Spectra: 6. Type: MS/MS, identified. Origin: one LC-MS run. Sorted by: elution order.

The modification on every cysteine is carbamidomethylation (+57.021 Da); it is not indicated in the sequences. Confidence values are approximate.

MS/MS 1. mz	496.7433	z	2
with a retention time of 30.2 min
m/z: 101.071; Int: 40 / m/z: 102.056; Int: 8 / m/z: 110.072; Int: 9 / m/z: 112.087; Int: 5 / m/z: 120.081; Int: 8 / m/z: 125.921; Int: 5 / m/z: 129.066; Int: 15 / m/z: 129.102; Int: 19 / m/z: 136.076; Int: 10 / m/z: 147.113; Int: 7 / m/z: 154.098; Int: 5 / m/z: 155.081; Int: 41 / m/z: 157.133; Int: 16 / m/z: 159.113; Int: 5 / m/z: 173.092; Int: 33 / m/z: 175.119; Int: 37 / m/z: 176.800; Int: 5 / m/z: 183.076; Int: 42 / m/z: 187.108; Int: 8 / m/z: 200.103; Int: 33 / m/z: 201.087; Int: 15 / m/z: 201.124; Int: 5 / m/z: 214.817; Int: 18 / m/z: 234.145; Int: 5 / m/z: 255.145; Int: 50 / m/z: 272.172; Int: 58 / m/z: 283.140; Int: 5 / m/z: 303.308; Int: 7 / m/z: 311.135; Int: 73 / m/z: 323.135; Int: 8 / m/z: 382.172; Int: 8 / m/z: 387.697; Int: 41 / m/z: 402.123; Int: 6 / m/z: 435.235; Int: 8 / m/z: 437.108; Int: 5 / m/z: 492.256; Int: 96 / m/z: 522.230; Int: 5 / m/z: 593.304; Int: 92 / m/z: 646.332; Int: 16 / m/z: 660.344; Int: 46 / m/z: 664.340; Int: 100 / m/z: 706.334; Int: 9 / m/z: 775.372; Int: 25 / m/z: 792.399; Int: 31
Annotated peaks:
y1: 175.119
y2: 272.172
y3: 435.235
y4: 492.256
y5: 593.304
y6: 664.340
y7: 792.399
b2: 201.087
y2-NH3: 255.145
y6-H2O: 646.332
y7-NH3: 775.372
y7-H2O++: 387.697
b2-H2O: 183.076
b3-H2O: 311.135
b4-H2O: 382.172
a1: 102.056
a2: 173.092
internal AQ: 200.103
imm. Q: 101.071
imm. R-NH3: 112.087
imm. Y: 136.076
Potential peptides:
* EAQATGYPR	99%
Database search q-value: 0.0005
Order taken from the database: E1-A2

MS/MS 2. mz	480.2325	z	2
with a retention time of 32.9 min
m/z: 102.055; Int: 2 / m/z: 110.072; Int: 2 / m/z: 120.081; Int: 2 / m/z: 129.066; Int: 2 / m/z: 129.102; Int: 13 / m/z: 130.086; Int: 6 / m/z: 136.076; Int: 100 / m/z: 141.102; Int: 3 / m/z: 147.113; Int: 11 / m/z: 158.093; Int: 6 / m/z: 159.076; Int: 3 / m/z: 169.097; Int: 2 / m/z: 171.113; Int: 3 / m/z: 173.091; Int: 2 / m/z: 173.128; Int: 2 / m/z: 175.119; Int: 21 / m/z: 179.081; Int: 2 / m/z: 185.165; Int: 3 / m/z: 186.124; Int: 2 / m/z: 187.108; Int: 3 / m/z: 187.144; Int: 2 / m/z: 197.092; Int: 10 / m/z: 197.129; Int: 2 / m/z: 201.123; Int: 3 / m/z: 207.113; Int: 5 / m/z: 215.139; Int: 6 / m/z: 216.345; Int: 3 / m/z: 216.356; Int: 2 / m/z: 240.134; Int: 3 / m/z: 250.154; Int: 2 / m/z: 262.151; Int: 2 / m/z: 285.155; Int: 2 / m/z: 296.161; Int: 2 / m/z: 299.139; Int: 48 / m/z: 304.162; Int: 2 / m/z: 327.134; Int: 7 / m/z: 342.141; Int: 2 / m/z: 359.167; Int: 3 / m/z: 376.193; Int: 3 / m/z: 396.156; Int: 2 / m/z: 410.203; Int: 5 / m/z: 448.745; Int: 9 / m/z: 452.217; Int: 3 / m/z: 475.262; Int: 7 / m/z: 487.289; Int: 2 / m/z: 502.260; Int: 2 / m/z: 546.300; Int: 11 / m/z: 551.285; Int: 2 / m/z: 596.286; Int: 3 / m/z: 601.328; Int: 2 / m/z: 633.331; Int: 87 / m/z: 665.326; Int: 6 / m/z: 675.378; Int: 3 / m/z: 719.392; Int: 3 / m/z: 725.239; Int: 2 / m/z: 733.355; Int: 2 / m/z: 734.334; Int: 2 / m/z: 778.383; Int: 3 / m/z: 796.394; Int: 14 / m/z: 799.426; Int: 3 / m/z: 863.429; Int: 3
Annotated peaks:
y1: 175.119
y2: 262.151
y3: 376.193
y4: 475.262
y5: 546.300
y6: 633.331
y7: 796.394
b2: 327.134
y1-NH3: 158.093
y3-NH3: 359.167
y7-H2O: 778.383
b3-H2O: 396.156
a2: 299.139
internal SA: 159.076
internal AV: 171.113
internal AVN: 285.155
imm. Y: 136.076
Potential peptides:
* YYSAVNSR	99%
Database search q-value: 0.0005
Order taken from the database: none

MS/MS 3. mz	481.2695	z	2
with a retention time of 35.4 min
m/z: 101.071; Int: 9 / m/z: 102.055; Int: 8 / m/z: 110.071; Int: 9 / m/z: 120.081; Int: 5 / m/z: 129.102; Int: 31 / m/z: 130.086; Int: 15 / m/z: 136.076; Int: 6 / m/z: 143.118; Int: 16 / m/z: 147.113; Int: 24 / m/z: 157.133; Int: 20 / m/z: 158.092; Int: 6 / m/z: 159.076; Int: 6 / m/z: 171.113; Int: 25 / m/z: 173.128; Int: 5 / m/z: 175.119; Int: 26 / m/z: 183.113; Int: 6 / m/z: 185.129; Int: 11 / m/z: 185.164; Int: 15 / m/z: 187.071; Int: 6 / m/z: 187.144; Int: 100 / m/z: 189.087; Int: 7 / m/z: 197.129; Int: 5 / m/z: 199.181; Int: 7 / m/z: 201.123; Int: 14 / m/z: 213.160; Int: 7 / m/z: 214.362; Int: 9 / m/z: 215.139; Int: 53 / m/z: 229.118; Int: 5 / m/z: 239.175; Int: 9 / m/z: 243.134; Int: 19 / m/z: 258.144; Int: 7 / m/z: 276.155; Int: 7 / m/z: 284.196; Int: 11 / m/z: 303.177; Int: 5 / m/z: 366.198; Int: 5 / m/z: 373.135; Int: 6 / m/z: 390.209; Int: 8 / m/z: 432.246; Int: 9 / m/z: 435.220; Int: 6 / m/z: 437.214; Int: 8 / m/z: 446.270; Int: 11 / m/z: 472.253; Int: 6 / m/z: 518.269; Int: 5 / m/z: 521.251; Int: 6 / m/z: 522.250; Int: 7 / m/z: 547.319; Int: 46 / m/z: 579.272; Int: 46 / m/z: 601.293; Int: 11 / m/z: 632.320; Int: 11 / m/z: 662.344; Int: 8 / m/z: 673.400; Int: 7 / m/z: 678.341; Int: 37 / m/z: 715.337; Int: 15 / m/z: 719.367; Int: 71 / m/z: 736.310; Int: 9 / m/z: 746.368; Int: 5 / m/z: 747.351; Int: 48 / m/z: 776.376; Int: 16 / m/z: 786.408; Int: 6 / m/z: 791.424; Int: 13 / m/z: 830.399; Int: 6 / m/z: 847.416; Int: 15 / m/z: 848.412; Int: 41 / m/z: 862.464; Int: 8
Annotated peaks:
y1: 147.113
y5: 435.220
y6: 522.250
y7: 579.272
y8: 678.341
y9: 791.424
y10: 862.464
b2: 171.113
b3: 284.196
y1-H2O: 129.102
y1-NH3: 130.086
a2: 143.118
Potential peptides:
* VAIVGSSGSGK	99%
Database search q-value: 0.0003
Order taken from the database: S7-G10

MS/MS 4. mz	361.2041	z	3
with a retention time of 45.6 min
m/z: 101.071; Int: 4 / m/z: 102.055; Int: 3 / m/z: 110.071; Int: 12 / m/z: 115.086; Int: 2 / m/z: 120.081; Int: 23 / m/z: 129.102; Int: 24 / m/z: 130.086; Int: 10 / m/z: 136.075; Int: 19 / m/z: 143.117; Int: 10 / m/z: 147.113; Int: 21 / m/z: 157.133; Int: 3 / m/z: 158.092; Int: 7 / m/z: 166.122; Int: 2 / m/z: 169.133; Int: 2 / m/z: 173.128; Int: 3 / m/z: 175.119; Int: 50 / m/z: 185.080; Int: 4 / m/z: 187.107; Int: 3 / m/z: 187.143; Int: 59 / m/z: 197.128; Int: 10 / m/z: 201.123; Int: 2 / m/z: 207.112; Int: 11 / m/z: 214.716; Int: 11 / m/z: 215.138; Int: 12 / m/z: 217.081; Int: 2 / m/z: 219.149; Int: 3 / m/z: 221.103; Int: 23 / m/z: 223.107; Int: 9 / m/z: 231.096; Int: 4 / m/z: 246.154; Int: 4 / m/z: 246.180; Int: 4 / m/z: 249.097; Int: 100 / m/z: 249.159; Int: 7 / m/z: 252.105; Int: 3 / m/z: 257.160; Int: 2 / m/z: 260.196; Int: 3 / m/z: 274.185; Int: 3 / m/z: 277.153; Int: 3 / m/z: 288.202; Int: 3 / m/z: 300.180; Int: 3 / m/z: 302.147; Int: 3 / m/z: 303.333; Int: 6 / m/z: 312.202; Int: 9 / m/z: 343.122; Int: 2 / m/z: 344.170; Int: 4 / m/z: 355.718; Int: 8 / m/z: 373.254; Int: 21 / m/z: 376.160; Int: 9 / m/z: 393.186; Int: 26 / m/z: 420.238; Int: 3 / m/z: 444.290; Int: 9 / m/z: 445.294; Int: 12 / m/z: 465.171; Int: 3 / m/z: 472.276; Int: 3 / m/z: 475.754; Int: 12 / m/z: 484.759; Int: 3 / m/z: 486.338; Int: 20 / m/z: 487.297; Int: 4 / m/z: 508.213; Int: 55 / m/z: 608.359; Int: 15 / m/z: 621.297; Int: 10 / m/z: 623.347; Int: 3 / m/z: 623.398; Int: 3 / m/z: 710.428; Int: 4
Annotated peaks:
y1: 175.119
y2: 274.185
y3: 373.254
y4: 486.338
y5: 623.398
y5++: 312.202
y6: 710.428
y6++: 355.718
y7++: 420.238
y8++: 484.759
y1-NH3: 158.092
y2-NH3: 257.160
y8-H2O++: 475.754
a2: 215.138
imm. E: 102.055
imm. H: 110.071
Potential peptides:
* LEESHIVVR	99%
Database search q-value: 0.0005
Order taken from the database: none

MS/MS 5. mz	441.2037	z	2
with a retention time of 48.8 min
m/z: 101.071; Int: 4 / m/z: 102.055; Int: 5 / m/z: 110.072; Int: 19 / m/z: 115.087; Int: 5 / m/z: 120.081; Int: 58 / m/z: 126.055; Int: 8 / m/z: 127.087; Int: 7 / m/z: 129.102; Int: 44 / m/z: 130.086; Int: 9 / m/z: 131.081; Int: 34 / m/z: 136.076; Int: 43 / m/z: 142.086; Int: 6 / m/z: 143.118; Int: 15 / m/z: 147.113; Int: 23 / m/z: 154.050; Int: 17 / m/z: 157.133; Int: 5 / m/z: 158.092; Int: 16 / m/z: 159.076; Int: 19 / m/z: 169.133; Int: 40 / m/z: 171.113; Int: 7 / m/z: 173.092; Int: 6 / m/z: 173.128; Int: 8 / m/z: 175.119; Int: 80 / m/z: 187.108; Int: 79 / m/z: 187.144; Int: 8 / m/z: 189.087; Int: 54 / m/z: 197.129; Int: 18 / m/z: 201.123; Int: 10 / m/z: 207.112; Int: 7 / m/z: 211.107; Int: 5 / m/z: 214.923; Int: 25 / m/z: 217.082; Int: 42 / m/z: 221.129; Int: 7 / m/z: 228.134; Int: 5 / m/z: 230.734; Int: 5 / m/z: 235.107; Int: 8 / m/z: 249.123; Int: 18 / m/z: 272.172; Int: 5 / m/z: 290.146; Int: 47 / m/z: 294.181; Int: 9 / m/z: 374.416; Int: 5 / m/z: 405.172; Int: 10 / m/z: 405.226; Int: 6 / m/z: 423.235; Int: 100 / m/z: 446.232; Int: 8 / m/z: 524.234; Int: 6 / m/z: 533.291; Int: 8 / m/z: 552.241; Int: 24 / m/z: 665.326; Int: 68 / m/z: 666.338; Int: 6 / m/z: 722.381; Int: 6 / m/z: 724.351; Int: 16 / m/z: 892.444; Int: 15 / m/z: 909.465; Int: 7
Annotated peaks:
y1: 175.119
y2: 290.146
y3: 405.172
y4: 552.241
y5: 665.326
b2: 217.082
y1-NH3: 158.092
a2: 189.087
imm. E: 102.055
imm. F: 120.081
Potential peptides:
* SELFDDR	95%
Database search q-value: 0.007
Order taken from the database: S1-E2

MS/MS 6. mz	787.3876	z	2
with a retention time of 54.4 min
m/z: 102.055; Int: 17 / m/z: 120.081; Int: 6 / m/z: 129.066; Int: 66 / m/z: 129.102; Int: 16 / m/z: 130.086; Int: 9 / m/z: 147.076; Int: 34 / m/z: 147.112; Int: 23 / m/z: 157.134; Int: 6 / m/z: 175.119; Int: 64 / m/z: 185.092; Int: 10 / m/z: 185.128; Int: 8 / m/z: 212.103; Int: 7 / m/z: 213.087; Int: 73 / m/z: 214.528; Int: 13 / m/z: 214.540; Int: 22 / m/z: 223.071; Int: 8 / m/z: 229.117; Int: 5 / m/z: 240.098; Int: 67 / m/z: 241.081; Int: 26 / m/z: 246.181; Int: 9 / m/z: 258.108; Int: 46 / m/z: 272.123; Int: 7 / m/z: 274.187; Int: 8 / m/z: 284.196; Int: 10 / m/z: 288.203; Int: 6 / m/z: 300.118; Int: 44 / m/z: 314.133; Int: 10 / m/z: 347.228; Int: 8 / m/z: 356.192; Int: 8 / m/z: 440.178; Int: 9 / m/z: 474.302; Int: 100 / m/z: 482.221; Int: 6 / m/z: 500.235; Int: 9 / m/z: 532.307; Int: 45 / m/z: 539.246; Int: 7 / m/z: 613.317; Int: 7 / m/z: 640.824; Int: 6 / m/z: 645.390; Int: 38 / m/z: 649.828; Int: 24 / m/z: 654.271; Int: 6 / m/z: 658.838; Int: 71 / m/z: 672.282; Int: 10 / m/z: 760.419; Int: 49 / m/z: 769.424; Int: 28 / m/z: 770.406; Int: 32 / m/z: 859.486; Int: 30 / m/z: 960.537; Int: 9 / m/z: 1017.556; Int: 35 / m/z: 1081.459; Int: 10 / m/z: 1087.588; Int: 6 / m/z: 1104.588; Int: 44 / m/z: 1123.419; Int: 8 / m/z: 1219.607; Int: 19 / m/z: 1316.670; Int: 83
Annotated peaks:
y1: 147.112
y2: 246.181
y3: 347.228
y5: 532.307
y6: 645.390
y7: 760.419
y8: 859.486
y9: 960.537
y10: 1017.556
y11: 1104.588
y12: 1219.607
y13: 1316.670
y13++: 658.838
b2: 258.108
y1-H2O: 129.102
y1-NH3: 130.086
y13-H2O++: 649.828
b2-H2O: 240.098
b2-NH3: 241.081
a1: 102.055
internal PD-CO: 185.092
internal PD: 213.087
internal DI: 229.117
internal PDS: 300.118
Potential peptides:
* EQPDSGTVDIGQTVK	99%
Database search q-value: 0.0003
Order taken from the database: E1-Q2, G11-Q12

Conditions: Digested with trypsin. Acquired on Q Exactive HF.